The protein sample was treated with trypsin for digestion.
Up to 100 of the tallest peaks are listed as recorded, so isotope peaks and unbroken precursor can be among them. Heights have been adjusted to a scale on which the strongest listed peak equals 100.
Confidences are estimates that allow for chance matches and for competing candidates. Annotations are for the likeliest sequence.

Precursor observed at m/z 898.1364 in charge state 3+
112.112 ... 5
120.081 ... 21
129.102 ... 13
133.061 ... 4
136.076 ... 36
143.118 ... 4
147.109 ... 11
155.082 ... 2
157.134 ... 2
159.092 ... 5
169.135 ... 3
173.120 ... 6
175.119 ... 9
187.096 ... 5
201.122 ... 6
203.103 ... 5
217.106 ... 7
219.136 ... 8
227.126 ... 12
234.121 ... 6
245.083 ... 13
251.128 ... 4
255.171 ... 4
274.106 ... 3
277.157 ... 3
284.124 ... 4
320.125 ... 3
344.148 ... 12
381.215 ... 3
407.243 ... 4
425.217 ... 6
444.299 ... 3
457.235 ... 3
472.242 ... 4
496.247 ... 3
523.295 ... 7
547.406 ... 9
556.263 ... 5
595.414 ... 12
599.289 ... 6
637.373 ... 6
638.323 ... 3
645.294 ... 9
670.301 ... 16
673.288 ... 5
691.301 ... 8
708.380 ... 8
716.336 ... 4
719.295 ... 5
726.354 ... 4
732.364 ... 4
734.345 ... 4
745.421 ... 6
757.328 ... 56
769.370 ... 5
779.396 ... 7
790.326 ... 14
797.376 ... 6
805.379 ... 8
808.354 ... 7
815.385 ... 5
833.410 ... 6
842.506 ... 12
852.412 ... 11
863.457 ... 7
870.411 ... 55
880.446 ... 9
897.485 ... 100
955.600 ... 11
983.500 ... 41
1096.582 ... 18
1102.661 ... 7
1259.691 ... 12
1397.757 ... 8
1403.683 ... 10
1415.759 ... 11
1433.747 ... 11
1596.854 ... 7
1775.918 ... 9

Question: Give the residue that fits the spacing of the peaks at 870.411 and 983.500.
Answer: A difference of 113.089 is observed; it matches leucine or isoleucine (L/I), residue mass 113.084.

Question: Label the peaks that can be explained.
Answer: y1 +R (175.119), y3 +YS (425.217), y4 +M (556.263), y5 +N (670.301), y6 +S (757.328), y7 +L (870.411), y8 +L (983.500), y9 +L (1096.582), b3 +EDV (344.148), b4 +I (457.235), b8 (863.457), b12 (1259.691), b14 +SS (1433.747), b15 +Y (1596.854), y7-H2O (852.412), b5-H2O (496.247), b7-H2O (708.380), b14-H2O (1415.759), internal-SL (201.122), internal-YL (277.157), internal-GLVH (407.243), imm. Y (136.076)

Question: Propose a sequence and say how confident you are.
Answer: EDVIGLVHPSLVSSYLLLSNMYSR
Match confidence: 99%
Also possible: none close